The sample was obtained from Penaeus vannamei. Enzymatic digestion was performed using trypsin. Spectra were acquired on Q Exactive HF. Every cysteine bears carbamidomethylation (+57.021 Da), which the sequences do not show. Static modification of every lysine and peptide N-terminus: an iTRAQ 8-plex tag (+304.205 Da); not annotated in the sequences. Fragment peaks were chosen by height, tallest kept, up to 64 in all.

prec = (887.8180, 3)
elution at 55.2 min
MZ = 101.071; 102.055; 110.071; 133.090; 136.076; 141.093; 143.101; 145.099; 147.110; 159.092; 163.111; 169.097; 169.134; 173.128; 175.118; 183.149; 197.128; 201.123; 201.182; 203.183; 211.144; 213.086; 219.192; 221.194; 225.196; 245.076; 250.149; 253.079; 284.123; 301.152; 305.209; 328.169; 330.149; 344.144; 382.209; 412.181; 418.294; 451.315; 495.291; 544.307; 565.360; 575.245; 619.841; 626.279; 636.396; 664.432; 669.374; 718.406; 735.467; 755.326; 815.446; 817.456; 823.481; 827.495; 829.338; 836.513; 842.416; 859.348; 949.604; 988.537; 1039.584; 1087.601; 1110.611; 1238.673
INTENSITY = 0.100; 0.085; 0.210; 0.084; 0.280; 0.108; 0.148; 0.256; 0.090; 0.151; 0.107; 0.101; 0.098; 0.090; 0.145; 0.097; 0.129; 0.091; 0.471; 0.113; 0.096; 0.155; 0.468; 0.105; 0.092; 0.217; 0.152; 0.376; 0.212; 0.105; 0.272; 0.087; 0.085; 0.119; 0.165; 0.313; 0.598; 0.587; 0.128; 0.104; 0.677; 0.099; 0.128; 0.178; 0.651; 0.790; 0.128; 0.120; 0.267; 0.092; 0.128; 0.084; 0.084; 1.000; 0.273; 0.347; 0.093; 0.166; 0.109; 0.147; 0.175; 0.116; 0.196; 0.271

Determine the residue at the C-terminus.
Lysine (K)

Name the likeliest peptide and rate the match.
IFVYPDAQVDEMLTVANK (prob. 0.99)

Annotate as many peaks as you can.
101.07  imm(Q)
102.06  imm(E)
136.08  imm(Y)
173.13  TV-CO internal
201.12  TV internal
213.09  PD internal
245.08  DE internal
284.12  PDA internal
344.14  VDE internal
412.18  PDAQ internal
418.29  b1
451.32  y1
565.36  b2
626.28  PDAQVD internal
636.40  y3
664.43  b3
735.47  y4
827.50  b4
836.51  y5
949.60  y6
1039.58  b6
1110.61  b7
1238.67  b8

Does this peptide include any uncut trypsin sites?
None were missed.

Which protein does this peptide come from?
Multifunctional fusion protein (P5CDh, A0A3Q9QX36), residues 459 to 476; the same sequence is also encoded elsewhere (other genes: 1).

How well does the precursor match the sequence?
By calculation the m/z is 887.8188, which means an error of -0.9 ppm.